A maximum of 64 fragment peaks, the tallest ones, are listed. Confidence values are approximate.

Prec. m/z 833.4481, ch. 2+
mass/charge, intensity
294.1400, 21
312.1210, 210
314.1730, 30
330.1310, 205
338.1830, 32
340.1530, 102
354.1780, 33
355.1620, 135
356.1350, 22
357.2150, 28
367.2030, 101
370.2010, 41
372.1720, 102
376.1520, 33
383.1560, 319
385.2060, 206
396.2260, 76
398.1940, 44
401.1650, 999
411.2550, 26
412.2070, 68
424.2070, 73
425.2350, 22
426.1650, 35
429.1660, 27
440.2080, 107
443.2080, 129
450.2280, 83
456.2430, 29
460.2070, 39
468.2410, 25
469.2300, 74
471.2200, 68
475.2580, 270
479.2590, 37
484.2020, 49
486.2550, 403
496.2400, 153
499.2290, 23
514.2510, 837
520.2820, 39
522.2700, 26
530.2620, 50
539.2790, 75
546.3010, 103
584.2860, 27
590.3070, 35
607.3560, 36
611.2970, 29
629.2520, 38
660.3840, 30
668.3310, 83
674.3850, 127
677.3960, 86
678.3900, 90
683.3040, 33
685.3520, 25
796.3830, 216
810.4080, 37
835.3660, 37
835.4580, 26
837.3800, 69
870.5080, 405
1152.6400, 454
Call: EEAALPGQPVKAPVM[+15.9949]L, probability 0.99
PTMs: oxidation on M15
Chemical formula: C74H124N18O23S
Theoretical neutral mass: 1664.8807 Da
Error: +0.5 ppm
Bond coverage: 9 of 15
Measured neutral mass: 1664.882 Da
Stretches of unproven order: E1-A3, P9-V10, P13-L16
Peaks accounted for:
* 401.1650 = b4
* 514.2510 = b5
* 1152.6400 = y11
* 870.5080 = y8
* 486.2550 = a5
* 383.1560 = b4-18
* 475.2580 = y4
* 796.3830 = b8
* 312.1210 = b3-18
* 385.2060 = int(EAAL)
* 330.1310 = b3
* 496.2400 = b5-18
* 674.3850 = y6
* 546.3010 = y5
* 668.3310 = b7
* 396.2260 = int(LPGQ)
* 479.2590 = int(PGQPV)
* 607.3560 = int(PGQPVK)
* 660.3840 = y13-17^2
* 611.2970 = b6

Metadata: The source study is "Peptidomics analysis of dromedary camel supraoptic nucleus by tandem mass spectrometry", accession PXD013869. The sample originates from Camelus dromedarius. Recorded for this sample: run type: fraction series; material: supraoptic nucleus; setting: winter; extract: aqueous 2,5-dihydroxybenzoic acid extract, C18 HPLC fraction. Sample preparation did not include digestion with a protease. The peptides were measured on impact HD.